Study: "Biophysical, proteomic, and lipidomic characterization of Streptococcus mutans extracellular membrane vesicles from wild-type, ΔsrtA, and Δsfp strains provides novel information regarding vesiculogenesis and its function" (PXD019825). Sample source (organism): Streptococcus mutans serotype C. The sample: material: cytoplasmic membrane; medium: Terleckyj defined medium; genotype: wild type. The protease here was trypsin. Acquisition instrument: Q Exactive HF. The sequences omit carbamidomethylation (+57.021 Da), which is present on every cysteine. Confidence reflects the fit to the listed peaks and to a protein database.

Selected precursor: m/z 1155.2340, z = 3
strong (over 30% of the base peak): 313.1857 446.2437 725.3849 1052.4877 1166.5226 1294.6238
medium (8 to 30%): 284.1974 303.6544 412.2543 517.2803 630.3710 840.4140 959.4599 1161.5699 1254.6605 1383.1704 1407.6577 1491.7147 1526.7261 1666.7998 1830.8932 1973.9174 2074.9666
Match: none found
Observed mass: 3462.680 Da